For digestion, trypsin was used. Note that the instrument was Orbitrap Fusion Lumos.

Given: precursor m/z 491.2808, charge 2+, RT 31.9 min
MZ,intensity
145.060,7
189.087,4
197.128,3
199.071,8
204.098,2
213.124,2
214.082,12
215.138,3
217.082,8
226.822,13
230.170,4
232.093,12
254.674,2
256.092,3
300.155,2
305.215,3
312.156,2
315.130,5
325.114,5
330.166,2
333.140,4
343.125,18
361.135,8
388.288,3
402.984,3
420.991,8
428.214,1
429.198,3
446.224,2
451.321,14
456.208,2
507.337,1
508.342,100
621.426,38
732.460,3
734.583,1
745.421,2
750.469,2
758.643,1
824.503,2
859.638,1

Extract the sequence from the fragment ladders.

The precursor at m/z 491.2808, charge 2+, has a neutral mass of 980.547 Da.

y series, reading in from the C-terminus, initial value water plus a proton (19.018):
y1 451.321: +432.303 = K(+304.21)
y2 508.342: +57.021 = G
y3 621.426: +113.084 = L/I
y4 750.469: +129.043 = E
Subtract the last y ion from the whole peptide (MH+): 231.09 = maybe C + Q; order not shown

Reading from the N-terminal end, the b series starts at a proton (1.007):
b2 145.060: +144.053 = maybe G + S; order not shown
b3 232.093: +87.033 = S
b4 361.135: +129.042 = E
From the last b ion up to MH+ less water: 602.41 = a stretch that the mass alone does not identify

What the steps support is (144.053 Da)SELGK(tmtpro); they leave the rest open. L = Leu or Ile.

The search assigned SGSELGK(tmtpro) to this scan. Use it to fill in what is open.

Gap 144.053 -> SG (144.053)
Whole peptide: calculated 980.546 Da, measured 980.547.

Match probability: 99%
Labelled peaks: [(508.342, "y2"), (621.426, "y3"), (343.125, "b4-18"), (451.321, "y1"), (214.082, "b3-18"), (232.093, "b3"), (361.135, "b4"), (199.071, "int(SE-18)"), (217.082, "int(SE)"), (145.060, "b2"), (189.087, "int(SE-28)"), (333.140, "a4"), (305.215, "whole tag"), (732.460, "y4-18"), (300.155, "int(ELG)"), (456.208, "b5-18"), (330.166, "int(SEL)"), (750.469, "y4"), (204.098, "a3"), (312.156, "int(SEL-18)")]